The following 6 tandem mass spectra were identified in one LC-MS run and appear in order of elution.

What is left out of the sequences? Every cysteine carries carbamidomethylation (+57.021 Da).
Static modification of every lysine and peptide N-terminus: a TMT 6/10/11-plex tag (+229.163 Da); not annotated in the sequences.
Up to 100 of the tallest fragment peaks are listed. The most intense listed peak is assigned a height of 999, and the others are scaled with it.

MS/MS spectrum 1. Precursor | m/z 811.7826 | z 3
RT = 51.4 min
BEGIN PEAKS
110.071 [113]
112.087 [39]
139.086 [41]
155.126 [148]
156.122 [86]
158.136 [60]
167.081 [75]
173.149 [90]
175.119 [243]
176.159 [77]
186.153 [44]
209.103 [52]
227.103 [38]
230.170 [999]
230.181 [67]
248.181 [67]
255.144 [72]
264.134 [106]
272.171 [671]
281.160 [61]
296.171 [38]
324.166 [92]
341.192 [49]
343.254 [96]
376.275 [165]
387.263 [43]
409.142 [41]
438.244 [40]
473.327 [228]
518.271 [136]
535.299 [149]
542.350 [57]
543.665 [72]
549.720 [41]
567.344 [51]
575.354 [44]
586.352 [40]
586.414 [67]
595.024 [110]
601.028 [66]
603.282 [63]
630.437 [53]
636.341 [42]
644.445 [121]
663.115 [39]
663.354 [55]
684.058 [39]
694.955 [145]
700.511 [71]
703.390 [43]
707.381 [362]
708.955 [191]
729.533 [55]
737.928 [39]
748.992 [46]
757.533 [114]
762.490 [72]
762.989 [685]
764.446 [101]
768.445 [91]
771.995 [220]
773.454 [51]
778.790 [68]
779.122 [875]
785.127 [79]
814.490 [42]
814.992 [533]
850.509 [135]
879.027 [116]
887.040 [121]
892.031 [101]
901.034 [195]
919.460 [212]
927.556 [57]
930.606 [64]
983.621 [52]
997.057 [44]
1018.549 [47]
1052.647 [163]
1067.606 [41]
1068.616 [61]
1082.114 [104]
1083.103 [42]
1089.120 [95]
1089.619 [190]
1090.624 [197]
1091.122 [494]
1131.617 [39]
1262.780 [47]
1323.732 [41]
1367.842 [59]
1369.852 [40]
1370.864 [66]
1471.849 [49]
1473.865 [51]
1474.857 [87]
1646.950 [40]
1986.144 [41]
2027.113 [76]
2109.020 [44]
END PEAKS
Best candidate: LKTEKEPDATPPS[Phospho]PR - near certain
Modifications: phosphorylation on S13
Bonds covered: 9 of 14
Species: Homo sapiens
Peaks accounted for: 175.119 -> y(1); 272.171 -> y(2); 343.254 -> b(1); 700.511 -> b(2); 930.606 -> b(4); 708.955 -> b(6)++; 814.992 -> b(8)++; 850.509 -> b(9)++; 901.034 -> b(10)++; 255.144 -> y(2)-NH3; 341.192 -> y(3)-H3PO4; 438.244 -> y(4)-H3PO4; 535.299 -> y(5)-H3PO4; 636.341 -> y(6)-H3PO4; 707.381 -> y(7)-H3PO4; 919.460 -> y(9)-H3PO4; 703.390 -> y(11)-H3PO4++; 997.057 -> y(14)-H3PO4++; 892.031 -> b(10)-H2O++; 779.122 -> prec-H3PO4+++; 112.087 -> R-NH3 immonium; 230.170 -> cleaved tag

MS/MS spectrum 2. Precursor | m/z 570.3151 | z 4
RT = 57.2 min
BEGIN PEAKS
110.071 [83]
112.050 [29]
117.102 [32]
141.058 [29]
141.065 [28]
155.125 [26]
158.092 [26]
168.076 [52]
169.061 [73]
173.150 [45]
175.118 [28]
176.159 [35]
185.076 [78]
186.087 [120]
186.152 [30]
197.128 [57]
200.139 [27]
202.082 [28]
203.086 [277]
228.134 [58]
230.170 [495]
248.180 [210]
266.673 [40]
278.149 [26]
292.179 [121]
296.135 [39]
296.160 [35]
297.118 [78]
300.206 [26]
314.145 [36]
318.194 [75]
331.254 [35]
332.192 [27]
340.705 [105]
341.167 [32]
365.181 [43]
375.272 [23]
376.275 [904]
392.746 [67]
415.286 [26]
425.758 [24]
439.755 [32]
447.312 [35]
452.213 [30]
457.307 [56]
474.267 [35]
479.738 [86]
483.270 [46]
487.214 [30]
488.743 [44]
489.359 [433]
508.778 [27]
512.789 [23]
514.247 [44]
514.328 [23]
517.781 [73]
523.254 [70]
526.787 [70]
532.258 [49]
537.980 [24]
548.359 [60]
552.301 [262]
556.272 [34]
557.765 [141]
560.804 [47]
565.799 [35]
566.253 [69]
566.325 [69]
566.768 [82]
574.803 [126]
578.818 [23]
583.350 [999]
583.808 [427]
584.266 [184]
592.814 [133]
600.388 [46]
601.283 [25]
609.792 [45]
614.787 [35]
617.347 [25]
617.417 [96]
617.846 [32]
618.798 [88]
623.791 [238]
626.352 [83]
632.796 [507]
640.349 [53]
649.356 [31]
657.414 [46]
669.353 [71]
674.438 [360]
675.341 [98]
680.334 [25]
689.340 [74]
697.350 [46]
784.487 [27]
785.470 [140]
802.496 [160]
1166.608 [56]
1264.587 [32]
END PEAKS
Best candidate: ARGS[Phospho]PPTSSNIVQGQIK - near certain
Modifications: phosphorylation on S4
Bonds covered: 12 of 16
Species: Homo sapiens
Peaks accounted for: 376.275 -> y(1); 489.359 -> y(2); 617.417 -> y(3); 674.438 -> y(4); 802.496 -> y(5); 457.307 -> b(2); 514.328 -> b(3); 341.167 -> b(4)++; 488.743 -> b(7)++; 532.258 -> b(8)++; 1264.587 -> b(10); 632.796 -> b(10)++; 689.340 -> b(11)++; 600.388 -> y(3)-NH3; 657.414 -> y(4)-NH3; 785.470 -> y(5)-NH3; 583.350 -> b(4)-H3PO4; 292.179 -> b(4)-H3PO4++; 340.705 -> b(5)-H3PO4++; 439.755 -> b(7)-H3PO4++; 479.738 -> b(7)-H2O++; 483.270 -> b(8)-H3PO4++; 523.254 -> b(8)-H2O++; 526.787 -> b(9)-H3PO4++; 566.768 -> b(9)-H2O++; 1166.608 -> b(10)-H3PO4; 583.808 -> b(10)-H3PO4++; 623.791 -> b(10)-H2O++; 640.349 -> b(11)-H3PO4++; 680.334 -> b(11)-H2O++; 158.092 -> internal QG-CO; 186.087 -> internal QG; 200.139 -> internal NI-CO; 202.082 -> internal SN; 228.134 -> internal NI; 278.149 -> internal PPT-H2O; 296.160 -> internal PPT; 314.145 -> internal QGQ; 487.214 -> internal PTSSN; 584.266 -> internal PPTSSN; 230.170 -> cleaved tag

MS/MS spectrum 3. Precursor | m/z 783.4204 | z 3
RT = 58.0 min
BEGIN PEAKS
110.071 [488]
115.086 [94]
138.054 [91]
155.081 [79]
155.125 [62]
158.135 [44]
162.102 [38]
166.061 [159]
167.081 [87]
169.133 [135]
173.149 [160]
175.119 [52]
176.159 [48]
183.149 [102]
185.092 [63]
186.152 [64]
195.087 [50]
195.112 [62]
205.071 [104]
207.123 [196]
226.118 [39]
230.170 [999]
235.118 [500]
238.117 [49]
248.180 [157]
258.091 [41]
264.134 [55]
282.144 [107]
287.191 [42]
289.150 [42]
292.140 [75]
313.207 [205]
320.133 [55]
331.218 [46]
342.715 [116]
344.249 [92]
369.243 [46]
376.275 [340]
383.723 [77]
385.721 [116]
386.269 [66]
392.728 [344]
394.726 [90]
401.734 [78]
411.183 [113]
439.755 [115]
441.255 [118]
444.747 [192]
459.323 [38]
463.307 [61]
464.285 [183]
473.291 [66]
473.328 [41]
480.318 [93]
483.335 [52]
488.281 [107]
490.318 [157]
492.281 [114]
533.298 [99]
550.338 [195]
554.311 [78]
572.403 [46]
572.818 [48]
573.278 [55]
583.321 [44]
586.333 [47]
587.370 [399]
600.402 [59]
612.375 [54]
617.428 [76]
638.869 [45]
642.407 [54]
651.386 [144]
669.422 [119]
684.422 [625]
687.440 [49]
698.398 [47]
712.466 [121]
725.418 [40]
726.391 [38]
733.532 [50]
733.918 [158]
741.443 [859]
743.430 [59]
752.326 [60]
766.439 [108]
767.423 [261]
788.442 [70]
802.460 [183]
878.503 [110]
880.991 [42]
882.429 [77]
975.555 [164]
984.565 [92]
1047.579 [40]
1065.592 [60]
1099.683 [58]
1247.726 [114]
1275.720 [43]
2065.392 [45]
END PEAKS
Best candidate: RTLS[Phospho]DPPSPLPHGPPNK - very likely
Modifications: phosphorylation on S4
Bonds covered: 10 of 16
Species: Homo sapiens
Peaks accounted for: 376.275 -> y(1); 490.318 -> y(2); 587.370 -> y(3); 684.422 -> y(4); 342.715 -> y(4)++; 741.443 -> y(5); 878.503 -> y(6); 439.755 -> y(6)++; 975.555 -> y(7); 488.281 -> y(7)++; 733.918 -> y(12)++; 386.269 -> b(1); 600.402 -> b(3); 882.429 -> b(5); 473.291 -> y(2)-NH3; 669.422 -> b(4)-H3PO4; 392.728 -> b(5)-H3PO4++; 441.255 -> b(6)-H3PO4++; 1065.592 -> b(8)-H3PO4; 533.298 -> b(8)-H3PO4++; 573.278 -> b(8)-H2O++; 1275.720 -> b(10)-H3PO4; 880.991 -> b(15)-H3PO4++; 459.323 -> a(2); 572.403 -> a(3); 264.134 -> internal PPS-H2O; 282.144 -> internal PPS; 292.140 -> internal PHG; 492.281 -> internal PPSPL; 110.071 -> H immonium; 230.170 -> cleaved tag

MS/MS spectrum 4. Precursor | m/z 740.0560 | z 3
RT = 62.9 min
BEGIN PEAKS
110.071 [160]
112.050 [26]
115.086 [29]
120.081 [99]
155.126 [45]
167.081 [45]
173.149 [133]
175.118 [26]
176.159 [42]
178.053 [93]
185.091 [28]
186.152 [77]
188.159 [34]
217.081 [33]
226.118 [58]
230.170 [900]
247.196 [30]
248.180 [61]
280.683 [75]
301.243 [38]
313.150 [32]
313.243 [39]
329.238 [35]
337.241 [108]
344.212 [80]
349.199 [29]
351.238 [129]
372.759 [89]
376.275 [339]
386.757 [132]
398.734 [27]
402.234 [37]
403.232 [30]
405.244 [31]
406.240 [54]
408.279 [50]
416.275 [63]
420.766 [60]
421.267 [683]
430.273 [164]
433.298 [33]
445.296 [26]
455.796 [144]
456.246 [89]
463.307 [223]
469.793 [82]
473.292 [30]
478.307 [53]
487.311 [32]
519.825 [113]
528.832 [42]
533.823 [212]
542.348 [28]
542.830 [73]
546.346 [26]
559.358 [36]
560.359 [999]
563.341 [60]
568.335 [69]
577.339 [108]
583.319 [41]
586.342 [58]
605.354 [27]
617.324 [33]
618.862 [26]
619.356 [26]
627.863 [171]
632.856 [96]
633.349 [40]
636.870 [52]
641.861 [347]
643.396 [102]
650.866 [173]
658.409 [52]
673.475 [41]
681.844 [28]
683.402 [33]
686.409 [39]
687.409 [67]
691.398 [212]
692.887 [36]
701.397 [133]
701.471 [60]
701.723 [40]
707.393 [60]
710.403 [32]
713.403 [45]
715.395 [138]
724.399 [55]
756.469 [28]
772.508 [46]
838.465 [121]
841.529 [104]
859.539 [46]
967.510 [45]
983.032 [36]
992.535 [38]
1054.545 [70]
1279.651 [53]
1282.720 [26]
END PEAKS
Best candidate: NKAS[Phospho]PQSEFMPSK - near certain
Modifications: phosphorylation on S4
Bonds covered: 11 of 12
Species: Homo sapiens
Peaks accounted for: 376.275 -> y(1); 463.307 -> y(2); 560.359 -> y(3); 280.683 -> y(3)++; 691.398 -> y(4); 838.465 -> y(5); 967.510 -> y(6); 1054.545 -> y(7); 1279.651 -> y(9); 344.212 -> b(1); 701.471 -> b(2); 351.238 -> b(2)++; 772.508 -> b(3); 386.757 -> b(3)++; 445.296 -> y(2)-H2O; 542.348 -> y(3)-H2O; 841.529 -> b(4)-H3PO4; 421.267 -> b(4)-H3PO4++; 469.793 -> b(5)-H3PO4++; 533.823 -> b(6)-H3PO4++; 577.339 -> b(7)-H3PO4++; 617.324 -> b(7)-H2O++; 1282.720 -> b(8)-H3PO4; 641.861 -> b(8)-H3PO4++; 681.844 -> b(8)-H2O++; 715.395 -> b(9)-H3PO4++; 673.475 -> a(2); 707.393 -> prec-H3PO4+++; 167.081 -> internal PS-H2O; 185.091 -> internal PS; 217.081 -> internal SE; 226.118 -> internal PQ; 313.150 -> internal PQS; 120.081 -> F immonium; 230.170 -> cleaved tag

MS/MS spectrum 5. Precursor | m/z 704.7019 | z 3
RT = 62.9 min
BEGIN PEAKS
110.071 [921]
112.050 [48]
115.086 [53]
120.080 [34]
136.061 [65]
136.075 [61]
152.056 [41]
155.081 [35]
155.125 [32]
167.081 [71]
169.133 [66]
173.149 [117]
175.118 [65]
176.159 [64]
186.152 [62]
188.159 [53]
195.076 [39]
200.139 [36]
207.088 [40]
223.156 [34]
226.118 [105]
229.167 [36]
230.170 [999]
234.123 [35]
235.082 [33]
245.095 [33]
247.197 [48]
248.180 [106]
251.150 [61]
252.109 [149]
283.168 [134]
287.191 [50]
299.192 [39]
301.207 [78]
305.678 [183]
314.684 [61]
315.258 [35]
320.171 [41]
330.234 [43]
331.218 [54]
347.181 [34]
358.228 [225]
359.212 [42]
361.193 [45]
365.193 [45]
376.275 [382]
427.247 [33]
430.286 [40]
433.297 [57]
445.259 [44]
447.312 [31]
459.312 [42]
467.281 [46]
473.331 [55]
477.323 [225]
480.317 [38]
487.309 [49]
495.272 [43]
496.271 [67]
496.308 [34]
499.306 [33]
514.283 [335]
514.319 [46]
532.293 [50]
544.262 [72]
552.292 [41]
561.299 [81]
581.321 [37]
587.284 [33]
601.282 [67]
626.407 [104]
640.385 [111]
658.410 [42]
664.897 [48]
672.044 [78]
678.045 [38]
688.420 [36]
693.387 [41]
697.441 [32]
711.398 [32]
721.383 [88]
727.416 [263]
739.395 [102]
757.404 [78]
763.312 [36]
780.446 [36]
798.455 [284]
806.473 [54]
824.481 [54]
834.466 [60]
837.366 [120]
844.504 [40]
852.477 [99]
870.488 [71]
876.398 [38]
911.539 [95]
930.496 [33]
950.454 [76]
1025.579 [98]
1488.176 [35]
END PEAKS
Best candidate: QSS[Phospho]PQLHNLASYTK - near certain
Modifications: phosphorylation on S3
Bonds covered: 11 of 13
Species: Homo sapiens
Peaks accounted for: 376.275 -> y(1); 477.323 -> y(2); 640.385 -> y(3); 727.416 -> y(4); 798.455 -> y(5); 911.539 -> y(6); 1025.579 -> y(7); 358.228 -> b(1); 445.259 -> b(2); 837.366 -> b(5); 950.454 -> b(6); 544.262 -> b(7)++; 601.282 -> b(8)++; 459.312 -> y(2)-H2O; 780.446 -> y(5)-H2O; 693.387 -> y(10)-H2O++; 427.247 -> b(2)-H2O; 514.283 -> b(3)-H3PO4; 739.395 -> b(5)-H3PO4; 852.477 -> b(6)-H3PO4; 495.272 -> b(7)-H3PO4++; 552.292 -> b(8)-H3PO4++; 330.234 -> a(1); 672.044 -> prec-H3PO4+++; 223.156 -> internal LH-CO; 226.118 -> internal PQ; 251.150 -> internal LH; 252.109 -> internal HN; 365.193 -> internal LHN; 110.071 -> H immonium; 136.075 -> Y immonium; 230.170 -> cleaved tag

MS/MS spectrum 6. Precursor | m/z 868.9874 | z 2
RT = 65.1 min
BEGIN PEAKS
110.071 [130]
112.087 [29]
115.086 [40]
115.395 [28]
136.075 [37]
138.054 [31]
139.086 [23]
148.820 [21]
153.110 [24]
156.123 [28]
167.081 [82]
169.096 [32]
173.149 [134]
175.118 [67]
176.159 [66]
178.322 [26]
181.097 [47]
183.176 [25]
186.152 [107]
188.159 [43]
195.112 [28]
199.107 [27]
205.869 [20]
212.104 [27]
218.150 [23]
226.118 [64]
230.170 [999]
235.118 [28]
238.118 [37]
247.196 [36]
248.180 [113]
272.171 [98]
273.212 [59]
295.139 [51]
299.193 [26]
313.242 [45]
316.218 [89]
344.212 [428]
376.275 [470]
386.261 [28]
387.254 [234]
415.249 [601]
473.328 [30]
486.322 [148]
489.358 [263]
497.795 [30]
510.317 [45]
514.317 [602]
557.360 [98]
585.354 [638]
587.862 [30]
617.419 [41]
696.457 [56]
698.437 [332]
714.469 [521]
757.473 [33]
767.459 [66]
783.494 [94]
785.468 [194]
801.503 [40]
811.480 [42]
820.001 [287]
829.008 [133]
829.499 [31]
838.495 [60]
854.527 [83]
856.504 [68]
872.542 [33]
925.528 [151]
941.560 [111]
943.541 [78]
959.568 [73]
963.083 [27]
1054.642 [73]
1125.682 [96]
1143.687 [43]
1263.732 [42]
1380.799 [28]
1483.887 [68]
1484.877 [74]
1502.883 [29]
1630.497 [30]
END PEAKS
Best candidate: NAVALSAS[Phospho]PQLK - near certain
Modifications: phosphorylation on S8
Bonds covered: 11 of 11
Species: Homo sapiens
Peaks accounted for: 376.275 -> y(1); 489.358 -> y(2); 617.419 -> y(3); 714.469 -> y(4); 344.212 -> b(1); 415.249 -> b(2); 514.317 -> b(3); 585.354 -> b(4); 698.437 -> b(5); 785.468 -> b(6); 856.504 -> b(7); 696.457 -> y(4)-H2O; 783.494 -> y(5)-H3PO4; 854.527 -> y(6)-H3PO4; 941.560 -> y(7)-H3PO4; 1054.642 -> y(8)-H3PO4; 1125.682 -> y(9)-H3PO4; 767.459 -> b(6)-H2O; 838.495 -> b(7)-H2O; 925.528 -> b(8)-H3PO4; 1263.732 -> b(11)-H3PO4; 316.218 -> a(1); 387.254 -> a(2); 486.322 -> a(3); 557.360 -> a(4); 757.473 -> a(6); 820.001 -> prec-H3PO4++; 226.118 -> internal PQ; 230.170 -> cleaved tag

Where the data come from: The sample comes from Homo sapiens. Peptides were generated by digestion with trypsin. The measurements were made on Q Exactive.